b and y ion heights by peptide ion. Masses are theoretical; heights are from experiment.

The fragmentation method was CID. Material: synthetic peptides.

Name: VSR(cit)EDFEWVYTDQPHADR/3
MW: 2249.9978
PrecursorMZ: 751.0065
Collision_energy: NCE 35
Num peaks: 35
249.625 1 y4(2+)
290.146 1 y2
298.151 3 y5(2+)
344.193 3 b3
361.183 3 y3
362.180 4 y6(2+)
419.694 3 y7(2+)
470.218 8 y8(2+)
473.235 4 b4
498.242 2 y4
551.749 17 y9(2+)
588.262 3 b5
595.295 19 y5
601.283 11 y10(2+)
694.323 33 y11(2+)
707.320 4 b11(2+)
723.353 9 y6
735.331 2 b6
758.844 9 y12(2+)
832.379 23 y13(2+)
838.380 8 y7
864.373 3 b7
889.892 47 y14(2+)
939.428 9 y8
945.918 12 b15(2+)
954.413 100 y15(2+)
1032.956 26 y16(2+)
1038.950 3 b17(2+)
1050.453 5 b8
1076.472 12 y17(2+)
1102.491 10 y9
1149.521 5 b9
1201.560 2 y10
1312.584 2 b10
1528.659 2 b12

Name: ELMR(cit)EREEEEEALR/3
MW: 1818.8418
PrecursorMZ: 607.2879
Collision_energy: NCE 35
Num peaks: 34
175.119 14 y1
243.134 12 b2
244.645 3 y4(2+)
288.203 41 y2
309.166 6 y5(2+)
330.655 5 b5(2+)
359.240 55 y3
373.688 14 y6(2+)
374.174 5 b3
408.705 3 b6(2+)
438.209 20 y7(2+)
473.227 21 b7(2+)
488.283 94 y4
502.730 26 y8(2+)
531.260 6 b4
537.748 10 b8(2+)
580.781 84 y9(2+)
602.269 5 b9(2+)
617.325 100 y5
645.302 2 y10(2+)
660.302 2 b5
666.790 27 b10(2+)
723.845 20 y11(2+)
731.312 17 b11(2+)
746.368 58 y6
766.830 11 b12(2+)
789.365 59 y12(2+)
816.403 23 b6
823.372 13 b13(2+)
845.907 2 y13(2+)
875.411 28 y7
945.446 8 b7
1004.453 19 y8
1074.488 2 b8

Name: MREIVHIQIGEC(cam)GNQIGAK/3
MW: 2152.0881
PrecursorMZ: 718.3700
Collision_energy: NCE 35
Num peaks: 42
275.171 10 y3
383.705 54 b6(2+)
388.255 8 y4
417.191 4 b3
424.208 2 y8(2+)
440.247 19 b7(2+)
504.276 100 b8(2+)
516.314 3 y5
517.240 1 y10(2+)
530.276 7 b4
560.818 71 b9(2+)
573.782 14 y11(2+)
589.329 37 b10(2+)
629.344 53 b5
630.357 25 y6
637.812 9 y12(2+)
653.850 39 b11(2+)
687.378 22 y7
694.354 14 y13(2+)
733.866 6 b12(2+)
762.377 12 b13(2+)
762.883 12 y14(2+)
766.403 56 b6
812.417 6 y15(2+)
819.398 11 b14(2+)
847.409 33 y8
868.959 6 y16(2+)
879.487 35 b7
883.427 41 b15(2+)
933.481 4 y17(2+)
939.969 32 b16(2+)
968.480 15 b17(2+)
976.452 19 y9
1003.999 29 b18(2+)
1007.545 10 b8
1033.473 95 y10
1120.630 4 b9
1146.557 56 y11
1177.651 2 b10
1274.616 16 y12
1306.694 3 b11
1387.700 3 y13

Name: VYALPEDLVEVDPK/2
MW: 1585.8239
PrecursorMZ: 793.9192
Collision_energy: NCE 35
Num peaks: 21
244.166 2 y2
263.139 6 b2
334.176 21 b3
359.193 4 y3
447.260 13 b4
458.261 2 y4
570.793 5 y10(2+)
587.304 7 y5
627.335 5 y11(2+)
662.853 4 y12(2+)
673.356 2 b6
686.372 5 y6
901.467 5 b8
1000.535 5 b9
1043.526 1 y9
1129.578 2 b10
1140.578 100 y10
1228.646 11 b11
1253.662 5 y11
1324.699 7 y12
1343.673 10 b12

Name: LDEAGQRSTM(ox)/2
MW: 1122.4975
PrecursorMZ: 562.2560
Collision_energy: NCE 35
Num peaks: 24
166.053 5 y1
229.118 18 b2
267.101 13 y2
319.650 3 y5(2+)
348.161 2 y6(2+)
354.133 15 y3
358.161 31 b3
383.679 9 y7(2+)
385.693 1 b7(2+)
429.198 33 b4
448.201 25 y8(2+)
479.733 5 b9(2+)
486.219 14 b5
505.714 16 y9(2+)
510.234 24 y4
614.278 17 b6
638.293 20 y5
695.314 100 y6
766.351 72 y7
770.379 20 b7
857.411 25 b8
895.394 24 y8
958.459 50 b9
1010.421 11 y9

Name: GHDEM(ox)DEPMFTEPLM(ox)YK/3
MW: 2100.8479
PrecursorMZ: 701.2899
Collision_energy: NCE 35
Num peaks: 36
293.600 1 b5(2+)
310.176 9 y2
334.178 5 y5(2+)
398.699 2 y6(2+)
415.635 4 b7(2+)
439.157 2 b4
449.223 9 y7(2+)
457.212 6 y3
464.161 11 b8(2+)
522.757 14 y8(2+)
529.681 19 b9(2+)
570.296 10 y4
586.193 4 b5
588.277 9 y9(2+)
603.216 70 b10(2+)
636.804 56 y10(2+)
653.739 49 b11(2+)
667.348 100 y5
718.261 67 b12(2+)
758.839 1 y12(2+)
796.391 26 y6
823.329 8 b14(2+)
830.262 40 b7
832.356 5 y13(2+)
896.878 9 y14(2+)
897.439 55 y7
927.315 3 b8
954.391 2 y15(2+)
978.378 14 b16(2+)
1044.507 11 y8
1058.355 19 b9
1175.547 1 y9
1205.424 6 b10
1272.600 3 y10
1306.471 2 b11
1435.514 2 b12

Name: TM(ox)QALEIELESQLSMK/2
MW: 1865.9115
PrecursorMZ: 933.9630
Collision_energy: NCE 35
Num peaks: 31
278.153 7 y2
365.185 29 y3
377.149 4 b3
448.186 23 b4
478.269 20 y4
532.768 5 y9(2+)
561.270 31 b5
589.310 2 y10(2+)
606.328 23 y5
653.832 7 y11(2+)
690.313 50 b6
693.360 93 y6
710.374 7 y12(2+)
745.892 6 y13(2+)
803.397 49 b7
822.403 77 y7
883.439 9 y15(2+)
935.487 4 y8
1045.523 35 b9
1064.529 100 y9
1174.566 42 b10
1177.613 93 y10
1261.598 10 b11
1306.656 71 y11
1389.657 23 b12
1419.740 34 y12
1490.777 16 y13
1502.741 30 b13
1589.773 12 b14
1618.836 13 y14
1720.813 7 b15

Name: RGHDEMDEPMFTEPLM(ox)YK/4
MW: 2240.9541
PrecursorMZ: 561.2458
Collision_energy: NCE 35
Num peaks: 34
233.611 2 b4(2+)
298.133 6 b5(2+)
310.176 4 y2
334.178 32 y5(2+)
351.189 2 b3
356.479 2 b9(3+)
363.653 2 b6(2+)
398.699 3 y6(2+)
400.159 2 b10(3+)
421.167 7 b7(2+)
449.223 33 y7(2+)
457.212 3 y3
466.216 1 b4
482.864 30 b12(3+)
485.688 15 b8(2+)
522.757 13 y8(2+)
525.878 14 b13(3+)
534.214 22 b9(2+)
570.296 2 y4
588.277 1 y9(2+)
595.258 2 b5
599.734 59 b10(2+)
644.936 7 b16(3+)
667.348 100 y5
673.269 44 b11(2+)
699.290 3 b17(3+)
701.325 1 y11(2+)
723.792 16 b12(2+)
726.299 1 b6
788.314 30 b13(2+)
796.391 10 y6
897.439 11 y7
970.368 2 b8
1044.507 3 y8

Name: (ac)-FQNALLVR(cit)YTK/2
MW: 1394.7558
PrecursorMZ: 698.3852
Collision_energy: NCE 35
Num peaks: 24
248.160 20 y2
318.145 8 b2
390.734 8 y6(2+)
411.224 52 y3
432.188 17 b3
447.276 4 y7(2+)
482.795 3 y8(2+)
503.225 60 b4
568.309 83 y4
574.809 6 b9(2+)
603.846 26 y10(2+)
616.309 47 b5
625.332 10 b10(2+)
667.377 79 y5
729.393 60 b6
780.461 41 y6
828.461 100 b7
893.545 31 y7
964.583 9 y8
985.547 4 b8
1078.625 5 y9
1148.610 22 b9
1206.684 4 y10
1249.658 18 b10

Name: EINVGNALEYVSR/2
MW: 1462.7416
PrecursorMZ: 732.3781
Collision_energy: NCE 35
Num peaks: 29
243.134 4 b2
262.151 16 y2
357.177 21 b3
361.219 25 y3
383.708 3 y6(2+)
419.227 1 y7(2+)
456.245 3 b4
476.248 2 y8(2+)
504.759 1 y9(2+)
513.267 11 b5
524.283 71 y4
554.293 9 y10(2+)
611.315 4 y11(2+)
627.310 15 b6
653.325 81 y5
667.857 11 y12(2+)
698.347 39 b7
766.409 85 y6
811.431 34 b8
837.446 54 y7
940.473 38 b9
951.489 2 y8
1008.511 1 y9
1103.537 17 b10
1107.579 100 y10
1202.605 38 b11
1221.622 2 y11
1289.637 12 b12
1334.706 1 y12